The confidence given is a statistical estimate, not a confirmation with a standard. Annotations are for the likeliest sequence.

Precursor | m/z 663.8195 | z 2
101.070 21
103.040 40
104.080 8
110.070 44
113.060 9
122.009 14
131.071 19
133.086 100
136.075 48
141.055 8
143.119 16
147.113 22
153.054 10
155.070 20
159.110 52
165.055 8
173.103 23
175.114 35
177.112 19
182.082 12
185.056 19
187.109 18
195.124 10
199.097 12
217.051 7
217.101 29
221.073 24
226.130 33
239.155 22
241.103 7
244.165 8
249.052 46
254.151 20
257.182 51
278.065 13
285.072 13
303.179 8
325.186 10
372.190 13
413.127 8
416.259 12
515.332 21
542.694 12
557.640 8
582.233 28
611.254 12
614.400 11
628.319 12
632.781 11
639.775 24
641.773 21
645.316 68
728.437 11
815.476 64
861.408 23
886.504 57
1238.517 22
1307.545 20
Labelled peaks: 303.179 -> y2 +QR, 416.259 -> y3 +I, 515.332 -> y4 +V, 614.400 -> y5 +V, 728.437 -> y6 +N, 815.476 -> y7 +S, 886.504 -> y8 +A, 278.065 -> b3 +AGC(+45.99), 101.070 -> a2, 136.075 -> imm(Y)
Call: AGC(+45.99)YASNVVIQR
Chance of being right: 99%
Theoretical neutral mass: 1325.6220 Da
Bond coverage: 8 of 11
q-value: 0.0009
Precursor neutral mass: 1325.624 Da
Stretches of unproven order: A1-C3, Q11-R12

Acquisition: The sample derives from Arabidopsis thaliana. Sample conditions: extract: anti-GFP immunoprecipitation. The protease here was trypsin. Spectrometer: Orbitrap Exploris 480.